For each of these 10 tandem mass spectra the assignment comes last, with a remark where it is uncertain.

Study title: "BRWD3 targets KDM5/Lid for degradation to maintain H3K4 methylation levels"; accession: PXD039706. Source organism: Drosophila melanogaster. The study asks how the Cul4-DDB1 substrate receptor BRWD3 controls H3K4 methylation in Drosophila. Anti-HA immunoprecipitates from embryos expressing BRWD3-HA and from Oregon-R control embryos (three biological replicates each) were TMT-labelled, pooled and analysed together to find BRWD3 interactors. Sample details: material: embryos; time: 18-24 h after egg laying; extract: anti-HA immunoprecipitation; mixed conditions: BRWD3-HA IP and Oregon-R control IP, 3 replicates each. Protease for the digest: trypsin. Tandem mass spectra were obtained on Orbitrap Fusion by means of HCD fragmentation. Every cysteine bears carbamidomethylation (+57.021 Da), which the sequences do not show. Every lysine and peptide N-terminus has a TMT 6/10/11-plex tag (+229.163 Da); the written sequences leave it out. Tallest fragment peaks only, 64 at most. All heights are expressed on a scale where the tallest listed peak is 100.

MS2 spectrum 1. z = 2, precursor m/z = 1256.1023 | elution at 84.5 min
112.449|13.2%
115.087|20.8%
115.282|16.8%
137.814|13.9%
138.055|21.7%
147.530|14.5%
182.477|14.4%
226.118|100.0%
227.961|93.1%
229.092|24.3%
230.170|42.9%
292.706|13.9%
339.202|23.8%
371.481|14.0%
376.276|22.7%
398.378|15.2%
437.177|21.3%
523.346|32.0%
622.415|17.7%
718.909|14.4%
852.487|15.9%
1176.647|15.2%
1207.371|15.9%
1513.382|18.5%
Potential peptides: not identified

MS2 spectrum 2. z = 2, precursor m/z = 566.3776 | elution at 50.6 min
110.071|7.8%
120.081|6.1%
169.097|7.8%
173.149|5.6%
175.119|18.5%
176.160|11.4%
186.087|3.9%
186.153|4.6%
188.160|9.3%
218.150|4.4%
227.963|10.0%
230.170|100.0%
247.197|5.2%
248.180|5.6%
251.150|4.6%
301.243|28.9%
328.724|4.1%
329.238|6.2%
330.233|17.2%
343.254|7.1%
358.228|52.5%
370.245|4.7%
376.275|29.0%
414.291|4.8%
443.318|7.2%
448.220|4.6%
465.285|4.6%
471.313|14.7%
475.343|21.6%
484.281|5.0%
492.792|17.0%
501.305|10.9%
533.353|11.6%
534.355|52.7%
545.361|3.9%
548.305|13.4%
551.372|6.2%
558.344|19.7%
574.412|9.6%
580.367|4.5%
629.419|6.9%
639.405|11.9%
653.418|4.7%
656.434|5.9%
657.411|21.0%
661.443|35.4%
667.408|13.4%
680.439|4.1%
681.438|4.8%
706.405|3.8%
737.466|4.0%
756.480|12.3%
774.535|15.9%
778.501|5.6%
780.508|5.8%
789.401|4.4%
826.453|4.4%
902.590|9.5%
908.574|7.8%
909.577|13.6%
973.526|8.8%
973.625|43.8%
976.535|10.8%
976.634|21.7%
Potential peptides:
1. GIASVVK | 35%
2. GAISVVK | 15%
Two adjacent residues could be the other way round.
Fragment ions (first sequence): 376.275 y(1); 475.343 y(2); 574.412 y(3); 661.443 y(4); 471.313 b(3); 558.344 b(4); 657.411 b(5); 756.480 b(6); 358.228 y(5)-17(2+); 639.405 b(5)-18; 443.318 a(3); 629.419 a(5); 230.170 tag ion

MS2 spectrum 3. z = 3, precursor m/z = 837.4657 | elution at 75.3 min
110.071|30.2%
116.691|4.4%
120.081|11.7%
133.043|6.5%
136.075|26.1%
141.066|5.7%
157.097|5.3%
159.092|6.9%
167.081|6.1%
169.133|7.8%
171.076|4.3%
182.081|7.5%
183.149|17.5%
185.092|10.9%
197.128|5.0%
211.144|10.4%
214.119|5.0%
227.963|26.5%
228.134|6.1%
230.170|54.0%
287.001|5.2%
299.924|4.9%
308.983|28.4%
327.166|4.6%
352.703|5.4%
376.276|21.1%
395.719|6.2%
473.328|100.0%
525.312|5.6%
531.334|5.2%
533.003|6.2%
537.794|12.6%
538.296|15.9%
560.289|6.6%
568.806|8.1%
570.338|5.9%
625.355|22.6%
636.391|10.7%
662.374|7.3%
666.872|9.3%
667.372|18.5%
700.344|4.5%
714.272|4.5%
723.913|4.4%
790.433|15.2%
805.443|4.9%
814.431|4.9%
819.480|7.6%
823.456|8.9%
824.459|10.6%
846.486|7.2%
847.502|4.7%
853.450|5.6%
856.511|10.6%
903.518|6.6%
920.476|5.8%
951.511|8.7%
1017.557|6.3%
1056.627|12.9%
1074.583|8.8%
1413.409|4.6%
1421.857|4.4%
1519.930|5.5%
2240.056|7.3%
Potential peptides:
1. FFTPTQTTSTLPLSSAQPK | 90%
Fragment ions: 376.276 y(1); 473.328 y(2); 846.486 y(6); 1056.627 y(8); 625.355 b(3); 823.456 b(5); 951.511 b(6); 805.443 b(5)-18; 327.166 PTQ internal; 120.081 F immonium; 230.170 tag ion

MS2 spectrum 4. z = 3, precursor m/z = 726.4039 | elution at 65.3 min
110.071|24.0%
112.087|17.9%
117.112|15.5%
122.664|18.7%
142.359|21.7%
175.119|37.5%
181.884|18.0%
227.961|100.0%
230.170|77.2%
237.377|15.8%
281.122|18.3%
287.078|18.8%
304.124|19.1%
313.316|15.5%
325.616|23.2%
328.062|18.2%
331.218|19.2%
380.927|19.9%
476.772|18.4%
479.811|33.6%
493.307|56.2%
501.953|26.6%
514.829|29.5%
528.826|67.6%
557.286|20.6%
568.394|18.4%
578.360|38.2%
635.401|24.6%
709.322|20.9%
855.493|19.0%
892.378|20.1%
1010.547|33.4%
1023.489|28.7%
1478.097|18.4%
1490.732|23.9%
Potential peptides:
1. TKPAEAVIEAYEGGQR | 90%
Fragment ions: 175.119 y(1); 709.322 y(6); 331.218 b(1); 493.307 b(5)(2+); 528.826 b(6)(2+); 578.360 b(7)(2+); 892.378 y(8)-17; 112.087 R-17 immonium; 230.170 tag ion

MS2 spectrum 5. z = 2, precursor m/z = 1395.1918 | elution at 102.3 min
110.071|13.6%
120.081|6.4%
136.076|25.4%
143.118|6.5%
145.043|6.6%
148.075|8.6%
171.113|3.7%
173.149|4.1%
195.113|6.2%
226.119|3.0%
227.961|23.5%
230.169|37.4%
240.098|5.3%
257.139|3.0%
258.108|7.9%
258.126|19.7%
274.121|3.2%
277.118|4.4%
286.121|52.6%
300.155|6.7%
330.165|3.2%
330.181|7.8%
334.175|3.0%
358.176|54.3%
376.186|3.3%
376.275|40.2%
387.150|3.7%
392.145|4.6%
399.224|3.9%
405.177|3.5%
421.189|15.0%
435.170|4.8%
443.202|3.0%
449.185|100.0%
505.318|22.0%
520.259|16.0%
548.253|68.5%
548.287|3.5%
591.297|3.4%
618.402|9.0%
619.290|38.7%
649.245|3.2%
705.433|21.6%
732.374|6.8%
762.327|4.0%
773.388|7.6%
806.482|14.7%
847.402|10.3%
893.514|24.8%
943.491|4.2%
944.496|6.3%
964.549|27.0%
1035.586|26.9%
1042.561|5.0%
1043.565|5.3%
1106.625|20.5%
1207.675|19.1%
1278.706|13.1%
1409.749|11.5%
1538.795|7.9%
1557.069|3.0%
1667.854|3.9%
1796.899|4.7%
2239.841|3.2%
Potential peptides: not identified

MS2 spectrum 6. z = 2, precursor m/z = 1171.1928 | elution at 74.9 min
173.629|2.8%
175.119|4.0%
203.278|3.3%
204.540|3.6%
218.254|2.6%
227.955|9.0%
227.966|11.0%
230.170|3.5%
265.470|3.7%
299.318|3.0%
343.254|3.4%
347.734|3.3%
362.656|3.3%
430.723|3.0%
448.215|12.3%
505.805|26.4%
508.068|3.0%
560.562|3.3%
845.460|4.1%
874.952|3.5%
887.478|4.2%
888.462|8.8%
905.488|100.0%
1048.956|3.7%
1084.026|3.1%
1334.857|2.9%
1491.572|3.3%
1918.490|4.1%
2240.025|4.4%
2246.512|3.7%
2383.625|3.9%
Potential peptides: none found

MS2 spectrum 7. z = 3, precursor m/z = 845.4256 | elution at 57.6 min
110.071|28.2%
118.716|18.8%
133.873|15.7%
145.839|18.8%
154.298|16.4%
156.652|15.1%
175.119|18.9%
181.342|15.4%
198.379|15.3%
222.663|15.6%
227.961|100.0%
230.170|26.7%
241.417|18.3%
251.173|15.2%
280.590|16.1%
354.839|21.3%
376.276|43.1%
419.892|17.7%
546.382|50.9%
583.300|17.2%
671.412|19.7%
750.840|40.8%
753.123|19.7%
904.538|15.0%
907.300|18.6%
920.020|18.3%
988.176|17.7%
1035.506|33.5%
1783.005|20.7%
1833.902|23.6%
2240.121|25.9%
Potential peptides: not identified

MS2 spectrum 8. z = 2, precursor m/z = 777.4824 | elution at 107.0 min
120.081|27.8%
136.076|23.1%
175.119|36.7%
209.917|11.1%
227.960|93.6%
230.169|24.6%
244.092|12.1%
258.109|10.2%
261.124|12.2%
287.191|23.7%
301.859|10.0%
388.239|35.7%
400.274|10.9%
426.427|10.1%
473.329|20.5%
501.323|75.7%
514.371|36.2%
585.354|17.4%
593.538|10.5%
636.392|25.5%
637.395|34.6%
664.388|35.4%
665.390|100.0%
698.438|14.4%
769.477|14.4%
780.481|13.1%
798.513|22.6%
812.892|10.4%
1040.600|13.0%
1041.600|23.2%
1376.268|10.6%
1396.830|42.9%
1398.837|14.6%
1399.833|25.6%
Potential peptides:
1. GLANLVQDLILR | 95%
Fragment ions: 175.119 y(1); 514.371 y(4); 287.191 b(1); 400.274 b(2); 585.354 b(4); 698.438 b(5); 1040.600 b(8); 780.481 b(6)-17; 230.169 tag ion

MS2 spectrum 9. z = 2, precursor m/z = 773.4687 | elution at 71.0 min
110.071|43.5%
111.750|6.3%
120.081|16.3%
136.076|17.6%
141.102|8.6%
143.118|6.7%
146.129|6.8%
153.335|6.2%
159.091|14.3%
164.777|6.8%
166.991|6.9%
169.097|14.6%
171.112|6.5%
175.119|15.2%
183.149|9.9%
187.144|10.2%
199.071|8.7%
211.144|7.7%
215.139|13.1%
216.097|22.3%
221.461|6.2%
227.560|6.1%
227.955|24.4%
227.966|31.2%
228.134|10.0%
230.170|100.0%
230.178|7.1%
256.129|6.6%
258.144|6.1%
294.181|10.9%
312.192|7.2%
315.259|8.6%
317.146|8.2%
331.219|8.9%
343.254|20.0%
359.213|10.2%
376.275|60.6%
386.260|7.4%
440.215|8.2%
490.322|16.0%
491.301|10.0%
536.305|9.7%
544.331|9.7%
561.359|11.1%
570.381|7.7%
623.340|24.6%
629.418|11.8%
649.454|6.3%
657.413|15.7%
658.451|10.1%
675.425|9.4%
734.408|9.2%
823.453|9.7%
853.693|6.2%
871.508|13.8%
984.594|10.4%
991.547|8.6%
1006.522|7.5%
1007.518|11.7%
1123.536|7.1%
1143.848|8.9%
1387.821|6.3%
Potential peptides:
1. TVNLVDLADK | 90%
Fragment ions: 376.275 y(1); 491.301 y(2); 675.425 y(4); 331.219 b(1); 544.331 b(3); 657.413 b(4); 871.508 b(6); 984.594 b(7); 629.418 a(4); 230.170 tag ion

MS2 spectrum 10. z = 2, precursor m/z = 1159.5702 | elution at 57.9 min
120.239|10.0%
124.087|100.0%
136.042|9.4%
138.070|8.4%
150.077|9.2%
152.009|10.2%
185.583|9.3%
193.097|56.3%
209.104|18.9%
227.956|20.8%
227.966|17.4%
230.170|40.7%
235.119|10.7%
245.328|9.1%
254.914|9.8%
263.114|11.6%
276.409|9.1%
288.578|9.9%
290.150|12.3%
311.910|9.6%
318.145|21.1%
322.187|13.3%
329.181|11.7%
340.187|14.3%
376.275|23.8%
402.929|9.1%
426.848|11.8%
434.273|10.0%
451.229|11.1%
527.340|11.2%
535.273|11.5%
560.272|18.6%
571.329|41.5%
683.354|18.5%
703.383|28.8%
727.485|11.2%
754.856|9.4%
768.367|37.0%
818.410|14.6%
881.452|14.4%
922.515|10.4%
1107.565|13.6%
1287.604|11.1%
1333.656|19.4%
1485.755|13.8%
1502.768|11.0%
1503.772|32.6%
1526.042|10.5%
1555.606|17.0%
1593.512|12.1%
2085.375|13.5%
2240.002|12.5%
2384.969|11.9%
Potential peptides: unassigned